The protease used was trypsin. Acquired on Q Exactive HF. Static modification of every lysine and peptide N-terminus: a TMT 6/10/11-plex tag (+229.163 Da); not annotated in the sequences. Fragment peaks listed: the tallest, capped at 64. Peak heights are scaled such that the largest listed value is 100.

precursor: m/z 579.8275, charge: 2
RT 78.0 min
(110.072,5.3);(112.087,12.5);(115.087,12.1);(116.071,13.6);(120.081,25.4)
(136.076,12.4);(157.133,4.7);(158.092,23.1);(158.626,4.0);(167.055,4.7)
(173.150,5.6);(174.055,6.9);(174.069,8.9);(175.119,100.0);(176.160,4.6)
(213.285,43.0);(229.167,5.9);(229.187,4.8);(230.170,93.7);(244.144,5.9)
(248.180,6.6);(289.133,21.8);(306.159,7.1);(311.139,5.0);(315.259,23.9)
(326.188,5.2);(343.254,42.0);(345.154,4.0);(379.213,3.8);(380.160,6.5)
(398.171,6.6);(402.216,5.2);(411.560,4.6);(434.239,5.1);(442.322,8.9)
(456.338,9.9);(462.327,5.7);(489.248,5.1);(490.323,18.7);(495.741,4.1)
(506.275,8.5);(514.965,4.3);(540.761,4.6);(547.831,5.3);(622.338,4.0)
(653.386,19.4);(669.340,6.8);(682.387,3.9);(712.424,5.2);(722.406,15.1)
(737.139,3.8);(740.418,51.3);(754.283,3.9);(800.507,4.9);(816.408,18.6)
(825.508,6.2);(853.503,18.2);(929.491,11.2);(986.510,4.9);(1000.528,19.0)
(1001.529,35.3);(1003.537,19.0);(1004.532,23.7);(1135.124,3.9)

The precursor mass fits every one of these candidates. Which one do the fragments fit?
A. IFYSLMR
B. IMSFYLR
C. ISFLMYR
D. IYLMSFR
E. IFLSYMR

Answer: A
The matched b and y ions number 10 for A, 3 for B, 3 for C, 3 for D and 7 for E.

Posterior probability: 0.99
Matched peaks:
- imm. R-NH3, 112.087
- imm. F, 120.081
- imm. Y, 136.076
- y1-NH3, 158.092
- y1, 175.119
- cleaved tag, 230.170
- y2-NH3, 289.133
- y2, 306.159
- internal-FY, 311.139
- a1, 315.259
- b1, 343.254
- internal-FYS-H2O, 380.160
- internal-FYS, 398.171
- y3-NH3, 402.216
- a2, 462.327
- y4-NH3, 489.248
- b2, 490.323
- y4, 506.275
- b3, 653.386
- y5, 669.340
- a4, 712.424
- b4-H2O, 722.406
- b4, 740.418
- y6, 816.408
- a5, 825.508
- b5, 853.503